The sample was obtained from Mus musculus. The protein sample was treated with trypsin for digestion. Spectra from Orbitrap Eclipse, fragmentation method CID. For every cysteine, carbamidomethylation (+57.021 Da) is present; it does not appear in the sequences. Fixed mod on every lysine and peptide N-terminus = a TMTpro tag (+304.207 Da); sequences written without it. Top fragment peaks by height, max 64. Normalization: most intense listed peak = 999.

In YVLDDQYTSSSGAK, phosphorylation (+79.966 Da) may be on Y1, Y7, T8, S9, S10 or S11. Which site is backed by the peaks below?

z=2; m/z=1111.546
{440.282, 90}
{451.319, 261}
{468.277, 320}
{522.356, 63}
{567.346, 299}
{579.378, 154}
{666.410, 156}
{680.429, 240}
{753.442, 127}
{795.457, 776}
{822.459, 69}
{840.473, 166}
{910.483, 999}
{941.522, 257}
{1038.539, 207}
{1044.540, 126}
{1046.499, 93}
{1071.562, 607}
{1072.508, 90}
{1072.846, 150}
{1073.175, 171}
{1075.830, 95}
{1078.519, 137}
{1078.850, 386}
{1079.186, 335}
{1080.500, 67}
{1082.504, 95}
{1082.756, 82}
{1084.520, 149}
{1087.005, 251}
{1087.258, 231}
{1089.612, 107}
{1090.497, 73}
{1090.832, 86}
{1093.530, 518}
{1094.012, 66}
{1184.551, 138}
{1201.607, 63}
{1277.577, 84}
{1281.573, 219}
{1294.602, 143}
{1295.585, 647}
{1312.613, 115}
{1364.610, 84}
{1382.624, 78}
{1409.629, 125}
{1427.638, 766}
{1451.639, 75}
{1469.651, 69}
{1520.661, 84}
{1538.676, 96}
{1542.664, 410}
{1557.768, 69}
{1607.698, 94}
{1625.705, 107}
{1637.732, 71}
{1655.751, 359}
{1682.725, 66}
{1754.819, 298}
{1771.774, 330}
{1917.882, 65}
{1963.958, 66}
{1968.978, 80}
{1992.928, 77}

The modified residue is Y7: YVLDDQY[+79.9663]TSSSGAK. With the modification on Y7 there is a fit to y7 at 941.522 and b7 at 1281.573; with it on T8 there is not. The observation of y6 at 840.473, y7 at 941.522 and b7 at 1281.573 is consistent with Y7 and inconsistent with S9. Putting the modification on Y7 matches y6 at 840.473, y7 at 941.522 and b7 at 1281.573; putting it on S10 does not.

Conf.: 99%
Identified fragments: {"a1": 440.282, "y1": 451.319, "b1": 468.277, "y2": 522.356, "b2": 567.346, "y3": 579.378, "y4": 666.410, "b3": 680.429, "y5": 753.442, "b4": 795.457, "y6-H2O": 822.459, "y6": 840.473, "b5": 910.483, "y7": 941.522, "b6": 1038.539, "y8": 1184.551, "b7": 1281.573, "y9-H2O": 1294.602, "y9-NH3": 1295.585, "y9": 1312.613, "b8-H2O": 1364.610, "b8": 1382.624, "y10-H2O": 1409.629, "y10": 1427.638, "b9-H2O": 1451.639, "b9": 1469.651, "b10-H2O": 1538.676, "y11": 1542.664, "b11-H2O": 1625.705, "y12-H2O": 1637.732, "y12": 1655.751, "b12-H2O": 1682.725, "y13": 1754.819, "b13": 1771.774}